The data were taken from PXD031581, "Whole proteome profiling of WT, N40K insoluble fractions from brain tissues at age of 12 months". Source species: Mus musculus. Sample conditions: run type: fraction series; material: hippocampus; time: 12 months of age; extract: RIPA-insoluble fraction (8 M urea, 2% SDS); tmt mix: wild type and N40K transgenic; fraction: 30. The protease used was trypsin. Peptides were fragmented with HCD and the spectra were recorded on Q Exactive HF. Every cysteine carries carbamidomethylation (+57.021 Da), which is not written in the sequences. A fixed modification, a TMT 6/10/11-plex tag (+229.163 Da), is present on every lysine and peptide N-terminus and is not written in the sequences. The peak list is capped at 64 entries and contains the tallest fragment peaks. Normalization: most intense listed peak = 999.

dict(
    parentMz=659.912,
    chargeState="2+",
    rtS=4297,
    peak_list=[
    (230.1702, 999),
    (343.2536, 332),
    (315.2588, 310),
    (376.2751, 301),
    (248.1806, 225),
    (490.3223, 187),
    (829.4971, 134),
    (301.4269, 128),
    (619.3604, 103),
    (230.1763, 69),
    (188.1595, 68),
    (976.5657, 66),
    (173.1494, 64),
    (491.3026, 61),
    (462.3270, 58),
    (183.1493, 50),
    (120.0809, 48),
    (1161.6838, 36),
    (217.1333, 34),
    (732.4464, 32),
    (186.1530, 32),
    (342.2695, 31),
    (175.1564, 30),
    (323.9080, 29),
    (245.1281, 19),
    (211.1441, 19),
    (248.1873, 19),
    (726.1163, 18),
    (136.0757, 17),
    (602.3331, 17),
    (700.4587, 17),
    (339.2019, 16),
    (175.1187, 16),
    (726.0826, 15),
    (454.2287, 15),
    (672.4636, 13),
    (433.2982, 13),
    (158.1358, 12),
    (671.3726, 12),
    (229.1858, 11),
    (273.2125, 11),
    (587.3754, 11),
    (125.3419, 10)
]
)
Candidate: IFPLQDK
Confidence in the match: weak, 50%
Other possibilities: IFPIQDK - weak, 50%
I/L variants: identical fragment masses.
Neutral mass: 1317.809 Da
Assigned peaks (top candidate): 376.2751 (y(1)) | 491.3026 (y(2)) | 619.3604 (y(3)) | 732.4464 (y(4)) | 829.4971 (y(5)) | 976.5657 (y(6)) | 343.2536 (b(1)) | 490.3223 (b(2)) | 587.3754 (b(3)) | 700.4587 (b(4)) | 602.3331 (y(3)-NH3) | 315.2588 (a(1)) | 462.3270 (a(2)) | 672.4636 (a(4)) | 183.1493 (internal-PL-CO) | 211.1441 (internal-PL) | 217.1333 (internal-FP-CO) | 245.1281 (internal-FP) | 339.2019 (internal-PLQ) | 454.2287 (internal-PLQD) | 120.0809 (immonium F) | 230.1702 (whole tag)